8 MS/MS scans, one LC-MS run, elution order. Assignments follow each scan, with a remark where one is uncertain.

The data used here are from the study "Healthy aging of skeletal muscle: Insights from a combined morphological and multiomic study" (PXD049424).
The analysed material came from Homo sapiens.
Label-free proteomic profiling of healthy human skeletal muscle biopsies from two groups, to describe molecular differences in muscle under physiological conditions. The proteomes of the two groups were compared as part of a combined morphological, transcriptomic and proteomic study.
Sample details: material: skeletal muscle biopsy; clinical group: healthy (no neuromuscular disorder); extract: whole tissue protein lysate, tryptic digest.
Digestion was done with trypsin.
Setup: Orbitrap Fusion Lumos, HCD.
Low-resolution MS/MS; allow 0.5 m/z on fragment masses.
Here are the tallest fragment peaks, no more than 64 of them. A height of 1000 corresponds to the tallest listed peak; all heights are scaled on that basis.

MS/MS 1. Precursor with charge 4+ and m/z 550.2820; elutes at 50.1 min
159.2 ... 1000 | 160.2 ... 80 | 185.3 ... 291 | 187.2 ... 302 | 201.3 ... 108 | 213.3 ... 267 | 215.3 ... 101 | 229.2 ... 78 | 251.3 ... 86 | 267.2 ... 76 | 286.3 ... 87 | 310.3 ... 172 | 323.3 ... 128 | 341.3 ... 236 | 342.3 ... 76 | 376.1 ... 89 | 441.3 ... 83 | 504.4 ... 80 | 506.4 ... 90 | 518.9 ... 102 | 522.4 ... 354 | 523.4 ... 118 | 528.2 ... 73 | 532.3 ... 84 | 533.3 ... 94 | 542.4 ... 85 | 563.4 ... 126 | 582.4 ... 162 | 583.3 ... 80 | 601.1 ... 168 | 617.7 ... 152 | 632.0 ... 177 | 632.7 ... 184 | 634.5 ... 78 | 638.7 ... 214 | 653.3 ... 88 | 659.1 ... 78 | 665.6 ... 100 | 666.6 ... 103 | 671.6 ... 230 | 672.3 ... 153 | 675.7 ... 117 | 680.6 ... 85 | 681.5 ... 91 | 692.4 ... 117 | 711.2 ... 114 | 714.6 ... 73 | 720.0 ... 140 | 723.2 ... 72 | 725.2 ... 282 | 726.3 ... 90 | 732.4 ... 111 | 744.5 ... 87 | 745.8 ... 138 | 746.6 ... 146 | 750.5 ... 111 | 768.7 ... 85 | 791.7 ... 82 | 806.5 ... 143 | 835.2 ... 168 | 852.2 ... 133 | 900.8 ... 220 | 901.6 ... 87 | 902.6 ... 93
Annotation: none made
Best candidate: unknown

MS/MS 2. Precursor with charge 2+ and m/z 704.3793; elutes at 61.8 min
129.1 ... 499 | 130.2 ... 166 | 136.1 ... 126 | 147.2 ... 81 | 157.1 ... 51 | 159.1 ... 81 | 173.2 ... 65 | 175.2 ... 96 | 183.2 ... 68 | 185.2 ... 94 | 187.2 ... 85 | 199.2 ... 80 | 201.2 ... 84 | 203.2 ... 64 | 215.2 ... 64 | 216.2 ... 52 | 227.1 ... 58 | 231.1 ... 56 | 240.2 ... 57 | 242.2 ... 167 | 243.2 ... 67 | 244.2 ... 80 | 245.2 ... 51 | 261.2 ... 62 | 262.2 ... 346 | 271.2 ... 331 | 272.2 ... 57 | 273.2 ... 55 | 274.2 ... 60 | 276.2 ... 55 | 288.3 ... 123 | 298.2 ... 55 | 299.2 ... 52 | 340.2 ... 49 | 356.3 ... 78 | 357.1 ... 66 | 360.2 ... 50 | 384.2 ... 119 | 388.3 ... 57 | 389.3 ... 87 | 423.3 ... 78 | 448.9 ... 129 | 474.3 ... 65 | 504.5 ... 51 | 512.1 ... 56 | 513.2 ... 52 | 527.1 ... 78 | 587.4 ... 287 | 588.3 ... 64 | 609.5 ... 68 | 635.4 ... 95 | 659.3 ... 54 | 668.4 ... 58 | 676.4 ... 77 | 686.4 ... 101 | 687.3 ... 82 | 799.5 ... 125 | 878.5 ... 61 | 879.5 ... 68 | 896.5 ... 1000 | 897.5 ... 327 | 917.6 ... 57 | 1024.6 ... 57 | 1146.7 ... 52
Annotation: none made
Best candidate: unknown

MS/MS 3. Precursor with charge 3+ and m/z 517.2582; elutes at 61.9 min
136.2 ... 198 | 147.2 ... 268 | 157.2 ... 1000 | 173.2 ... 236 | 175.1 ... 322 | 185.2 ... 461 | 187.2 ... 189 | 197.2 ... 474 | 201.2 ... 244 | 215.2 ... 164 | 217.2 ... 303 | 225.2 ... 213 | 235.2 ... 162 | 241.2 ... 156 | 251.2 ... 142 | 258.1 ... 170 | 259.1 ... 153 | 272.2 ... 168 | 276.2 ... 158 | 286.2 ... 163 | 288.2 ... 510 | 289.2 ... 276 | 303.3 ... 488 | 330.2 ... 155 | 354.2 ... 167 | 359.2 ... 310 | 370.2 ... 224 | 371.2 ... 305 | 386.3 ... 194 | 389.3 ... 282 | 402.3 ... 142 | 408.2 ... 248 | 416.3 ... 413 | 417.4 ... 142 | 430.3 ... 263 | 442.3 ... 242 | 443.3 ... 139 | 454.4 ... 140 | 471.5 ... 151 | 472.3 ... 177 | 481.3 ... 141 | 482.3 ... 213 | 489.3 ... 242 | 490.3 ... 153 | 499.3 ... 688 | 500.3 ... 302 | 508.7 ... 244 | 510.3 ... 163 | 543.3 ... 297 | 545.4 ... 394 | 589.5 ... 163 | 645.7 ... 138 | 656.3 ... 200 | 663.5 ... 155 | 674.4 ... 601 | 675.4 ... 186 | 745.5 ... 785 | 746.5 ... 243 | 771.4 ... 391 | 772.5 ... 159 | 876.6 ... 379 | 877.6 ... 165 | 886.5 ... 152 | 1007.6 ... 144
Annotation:
* 157.2 = a2
* 745.5 = y6
* 674.4 = y5
* 303.3 = y2
* 185.2 = b2
* 416.3 = y3
* 545.4 = y4
* 876.6 = y7
* 543.3 = b6
* 147.2 = y1
* 746.5 = y6 iso1
* 656.3 = b7-H2O or y5-H2O
* 675.4 = y5 iso1
* 472.3 = b5
* 877.6 = y7 iso1
* 1007.6 = y8
* 417.4 = y3 iso1
Best candidate: AITDAAMMAEELK[+27.9949]K (0.90)
Share of listed intensity explained: 37%
Cleavages seen: 10 of 13

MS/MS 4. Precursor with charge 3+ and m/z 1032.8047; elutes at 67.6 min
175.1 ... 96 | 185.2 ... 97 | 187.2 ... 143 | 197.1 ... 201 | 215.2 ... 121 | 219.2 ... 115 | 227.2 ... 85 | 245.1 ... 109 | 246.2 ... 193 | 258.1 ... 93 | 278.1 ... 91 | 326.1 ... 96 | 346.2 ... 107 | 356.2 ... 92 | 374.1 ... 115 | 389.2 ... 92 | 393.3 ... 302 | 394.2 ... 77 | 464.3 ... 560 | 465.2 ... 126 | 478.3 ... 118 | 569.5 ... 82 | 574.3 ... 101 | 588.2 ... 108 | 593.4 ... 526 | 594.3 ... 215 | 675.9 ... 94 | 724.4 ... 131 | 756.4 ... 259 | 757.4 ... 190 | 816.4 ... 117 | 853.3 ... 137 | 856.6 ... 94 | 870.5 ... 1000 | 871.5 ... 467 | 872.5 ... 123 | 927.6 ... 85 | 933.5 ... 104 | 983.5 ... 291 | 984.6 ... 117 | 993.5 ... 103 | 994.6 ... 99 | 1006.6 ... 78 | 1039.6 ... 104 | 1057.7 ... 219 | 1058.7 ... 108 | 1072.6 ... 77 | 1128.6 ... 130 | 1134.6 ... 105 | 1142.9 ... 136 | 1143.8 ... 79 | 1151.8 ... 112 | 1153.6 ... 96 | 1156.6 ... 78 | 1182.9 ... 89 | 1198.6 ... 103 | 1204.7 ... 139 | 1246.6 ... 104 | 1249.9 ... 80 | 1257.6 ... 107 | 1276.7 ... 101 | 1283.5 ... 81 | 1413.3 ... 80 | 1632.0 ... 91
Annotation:
* 870.5 = y7
* 464.3 = y4
* 593.4 = y5
* 871.5 = y7 iso1
* 393.3 = y3
* 983.5 = y8
* 756.4 = y6
* 1057.7 = b19²⁺ or b9
* 594.3 = y5 iso1
* 197.1 = b2-H2O or y3²⁺
* 246.2 = y2
* 187.2 = a2
* 1204.7 = b10
* 465.2 = y4 iso1
* 215.2 = b2
* 816.4 = b7
* 984.6 = y8 iso1
* 588.2 = b5
* 1257.6 = b11-H2O
* 1134.6 = y9
* 1039.6 = b9-H2O
* 326.1 = b3-H2O
* 394.2 = y3 iso1
Best candidate: LTEDEVEKLM[+15.9949]AGQEDSNGC[+47.9847]INYEAFVK (0.55)

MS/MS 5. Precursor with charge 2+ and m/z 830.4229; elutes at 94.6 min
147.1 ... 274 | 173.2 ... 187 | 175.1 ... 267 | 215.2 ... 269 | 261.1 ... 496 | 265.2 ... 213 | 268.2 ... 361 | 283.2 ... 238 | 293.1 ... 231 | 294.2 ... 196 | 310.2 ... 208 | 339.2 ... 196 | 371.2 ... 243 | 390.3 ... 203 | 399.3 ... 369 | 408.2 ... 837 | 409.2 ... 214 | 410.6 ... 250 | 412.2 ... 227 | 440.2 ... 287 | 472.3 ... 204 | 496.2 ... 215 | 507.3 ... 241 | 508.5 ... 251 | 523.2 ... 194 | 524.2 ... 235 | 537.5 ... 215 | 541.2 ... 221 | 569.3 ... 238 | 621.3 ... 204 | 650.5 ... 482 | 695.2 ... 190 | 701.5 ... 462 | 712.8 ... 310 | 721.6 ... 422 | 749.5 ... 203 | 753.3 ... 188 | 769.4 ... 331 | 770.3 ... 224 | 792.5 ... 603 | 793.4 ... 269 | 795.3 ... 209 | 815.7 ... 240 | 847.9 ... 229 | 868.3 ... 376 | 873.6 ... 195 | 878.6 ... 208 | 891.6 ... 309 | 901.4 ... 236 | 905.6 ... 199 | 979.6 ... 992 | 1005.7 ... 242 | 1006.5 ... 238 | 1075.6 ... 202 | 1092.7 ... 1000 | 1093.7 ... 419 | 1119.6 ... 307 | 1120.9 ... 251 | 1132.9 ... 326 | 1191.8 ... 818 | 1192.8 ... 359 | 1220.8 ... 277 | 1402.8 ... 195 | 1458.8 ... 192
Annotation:
* 408.2 = y3
* 792.5 = y7
* 261.1 = y2
* 721.6 = y6
* 868.3 = b7
* 769.4 = b6
* 891.6 = y8
* 1119.6 = y10
* 440.2 = b3
* 1220.8 = y11
* 147.1 = y1
* 793.4 = y7 iso1
* 1005.7 = y9
* 507.3 = y4
* 524.2 = b4-NH3
* 293.1 = b2
* 412.2 = a3
* 541.2 = b4
* 409.2 = y3 iso1
* 265.2 = a2
* 390.3 = y3-H2O
* 873.6 = y8-H2O
* 523.2 = b4-H2O
Best candidate: [+27.9949]-TYFTNNVATLVFNK (0.85)
Share of listed intensity explained: 37%
Cleavages seen: 11 of 13
Protein: Titin (TTN, Q8WZ42)

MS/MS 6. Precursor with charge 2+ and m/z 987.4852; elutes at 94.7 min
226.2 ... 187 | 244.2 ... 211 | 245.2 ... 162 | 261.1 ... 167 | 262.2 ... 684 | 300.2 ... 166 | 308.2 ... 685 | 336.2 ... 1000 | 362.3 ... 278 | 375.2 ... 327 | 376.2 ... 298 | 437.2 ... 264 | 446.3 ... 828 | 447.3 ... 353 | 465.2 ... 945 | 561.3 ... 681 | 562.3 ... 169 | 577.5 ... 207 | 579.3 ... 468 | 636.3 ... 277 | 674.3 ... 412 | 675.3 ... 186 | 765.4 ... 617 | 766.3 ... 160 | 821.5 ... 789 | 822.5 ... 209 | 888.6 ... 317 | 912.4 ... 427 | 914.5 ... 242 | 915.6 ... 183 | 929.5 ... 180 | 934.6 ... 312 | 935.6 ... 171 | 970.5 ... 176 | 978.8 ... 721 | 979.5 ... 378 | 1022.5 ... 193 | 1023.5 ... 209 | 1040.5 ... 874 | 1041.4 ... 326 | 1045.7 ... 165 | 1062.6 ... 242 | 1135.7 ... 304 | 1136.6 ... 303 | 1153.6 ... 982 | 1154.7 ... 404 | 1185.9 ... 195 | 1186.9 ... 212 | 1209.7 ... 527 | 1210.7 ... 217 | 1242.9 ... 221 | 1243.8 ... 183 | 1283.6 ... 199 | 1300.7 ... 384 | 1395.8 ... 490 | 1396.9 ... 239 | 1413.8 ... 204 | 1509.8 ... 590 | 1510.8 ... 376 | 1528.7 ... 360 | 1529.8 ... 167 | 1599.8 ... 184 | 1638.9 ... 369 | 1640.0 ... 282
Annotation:
* 336.2 = b3
* 1153.6 = b10
* 465.2 = b4
* 1040.5 = b9
* 446.3 = y4
* 821.5 = y7
* 978.8 = prec-H2O²⁺
* 308.2 = a3
* 262.2 = y2
* 561.3 = y5
* 765.4 = b7
* 1509.8 = y13
* 1209.7 = y10
* 1395.8 = y12
* 579.3 = b5
* 912.4 = b8
* 674.3 = y6
* 1154.7 = b10 iso1
* 1300.7 = b11
* 1510.8 = y13 iso1
* 1638.9 = y14
* 1528.7 = b13
* 375.2 = y3
* 1041.4 = b9 iso1
* 888.6 = y15²⁺
* 934.6 = y8
* 1640.0 = y14 iso1
* 636.3 = b6
* 437.2 = a4
* 1062.6 = y9
* 914.5 = b16²⁺
* 1396.9 = y12 iso1
* 1210.7 = y10 iso1
* 244.2 = y2-H2O
* 1023.5 = b9-NH3
* 822.5 = y7 iso1
* 577.5 = b10²⁺
* 1413.8 = b12
* 1283.6 = b11-NH3
* 1022.5 = b9-H2O
* 675.3 = y6 iso1
* 1599.8 = b14
* 935.6 = y8 iso1
* 1529.8 = b13 iso1
* 1045.7 = y9-NH3
* 766.3 = b7 iso1
Best candidate: [+27.9949]-IGHENGEFQIFLDALDK (0.90)
Share of listed intensity explained: 82%
Cleavages seen: 15 of 16
Protein: Carbonic anhydrase 3 (CA3, P07451)

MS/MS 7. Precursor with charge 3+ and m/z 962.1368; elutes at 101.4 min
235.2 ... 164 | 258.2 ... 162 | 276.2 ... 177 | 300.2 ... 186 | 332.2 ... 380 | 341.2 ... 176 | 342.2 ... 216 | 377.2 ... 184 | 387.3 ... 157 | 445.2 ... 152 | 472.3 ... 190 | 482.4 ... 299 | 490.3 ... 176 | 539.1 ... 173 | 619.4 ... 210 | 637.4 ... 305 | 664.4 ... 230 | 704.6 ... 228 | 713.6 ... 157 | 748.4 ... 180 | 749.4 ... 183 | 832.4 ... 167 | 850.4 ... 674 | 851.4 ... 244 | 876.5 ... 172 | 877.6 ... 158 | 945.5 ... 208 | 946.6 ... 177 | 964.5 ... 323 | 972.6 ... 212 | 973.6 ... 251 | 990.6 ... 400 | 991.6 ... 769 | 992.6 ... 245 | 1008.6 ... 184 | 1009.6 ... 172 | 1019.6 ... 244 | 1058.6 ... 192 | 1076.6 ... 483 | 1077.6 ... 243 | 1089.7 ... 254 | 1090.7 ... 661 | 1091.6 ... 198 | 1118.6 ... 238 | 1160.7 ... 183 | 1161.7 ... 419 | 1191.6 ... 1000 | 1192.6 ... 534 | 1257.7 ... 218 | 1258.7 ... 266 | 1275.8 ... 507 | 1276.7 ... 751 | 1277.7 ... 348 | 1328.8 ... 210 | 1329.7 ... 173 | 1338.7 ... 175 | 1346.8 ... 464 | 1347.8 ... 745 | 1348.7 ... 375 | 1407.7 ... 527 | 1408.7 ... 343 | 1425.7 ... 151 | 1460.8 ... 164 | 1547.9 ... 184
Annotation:
* 1191.6 = b12
* 850.4 = b9
* 1192.6 = b12 iso1
* 1407.7 = b14-H2O
* 1275.8 = y11
* 1076.6 = b11
* 1346.8 = y12
* 990.6 = y8
* 1408.7 = b14-H2O iso1
* 637.4 = y5
* 482.4 = b10²⁺
* 1258.7 = y11-NH3
* 1089.7 = y9
* 973.6 = y8-NH3
* 851.4 = b9 iso1
* 1077.6 = b11 iso1
* 664.4 = b7
* 704.6 = b14-H2O²⁺
* 1257.7 = y11-H2O
* 972.6 = y8-H2O
* 619.4 = y5-H2O
* 1328.8 = y12-H2O
* 945.5 = b10-H2O
* 1058.6 = b11-H2O
* 472.3 = y4-H2O
* 377.2 = y3
* 1160.7 = y10
* 748.4 = y6
* 276.2 = y2
* 490.3 = y4
* 1338.7 = b13
* 539.1 = b11²⁺
* 876.5 = y7
* 832.4 = b9-H2O
* 258.2 = a3 or y2-H2O
* 713.6 = b14²⁺
* 1425.7 = b14
Best candidate: TPSSYGAGELLDFSLADAVNQE[-18.0106]FLTTR (0.65); else TPSSYGAGELLDFSLADAVNQEFLT[-18.0106]TR (0.10); else TPSSYGAGELLDFSLADAVNQEFLTT[-18.0106]R (0.10)
Protein: Desmin (DES, P17661)

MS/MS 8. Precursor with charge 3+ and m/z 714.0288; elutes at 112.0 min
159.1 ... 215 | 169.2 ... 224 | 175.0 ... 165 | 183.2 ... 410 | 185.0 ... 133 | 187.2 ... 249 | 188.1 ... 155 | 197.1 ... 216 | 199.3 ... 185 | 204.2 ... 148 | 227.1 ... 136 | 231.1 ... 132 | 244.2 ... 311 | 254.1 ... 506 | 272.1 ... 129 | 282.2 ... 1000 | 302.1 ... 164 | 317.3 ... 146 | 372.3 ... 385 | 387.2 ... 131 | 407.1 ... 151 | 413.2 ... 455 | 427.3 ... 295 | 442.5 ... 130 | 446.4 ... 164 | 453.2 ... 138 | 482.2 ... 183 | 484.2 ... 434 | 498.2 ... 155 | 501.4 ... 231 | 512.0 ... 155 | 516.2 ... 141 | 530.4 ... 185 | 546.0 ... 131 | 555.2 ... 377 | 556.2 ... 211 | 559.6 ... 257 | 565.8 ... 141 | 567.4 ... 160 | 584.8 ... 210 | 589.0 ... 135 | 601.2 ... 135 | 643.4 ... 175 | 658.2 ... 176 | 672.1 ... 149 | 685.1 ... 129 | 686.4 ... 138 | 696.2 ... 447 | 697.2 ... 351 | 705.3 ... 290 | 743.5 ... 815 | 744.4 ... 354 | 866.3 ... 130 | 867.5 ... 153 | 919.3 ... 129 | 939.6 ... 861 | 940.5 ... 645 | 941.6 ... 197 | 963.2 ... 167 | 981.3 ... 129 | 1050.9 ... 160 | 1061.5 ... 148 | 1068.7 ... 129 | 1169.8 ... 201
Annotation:
* 282.2 = b3
* 939.6 = y9
* 743.5 = y7
* 940.5 = y9 iso1
* 254.1 = a3
* 413.2 = b4
* 484.2 = b5
* 183.2 = b2
* 372.3 = y7²⁺ or b8²⁺
* 555.2 = b6
* 744.4 = y7 iso1
* 187.2 = y2-NH3
* 1169.8 = y11
* 204.2 = y2
* 317.3 = y3
* 686.4 = b7
* 601.2 = b12²⁺
* 1068.7 = y10
Best candidate: [+27.9949]-GPVMAAMGDLTEPVPTLDLGK (0.90)
Share of listed intensity explained: 47%
Cleavages seen: 12 of 20
Protein: Myozenin-3 (MYOZ3, Q8TDC0)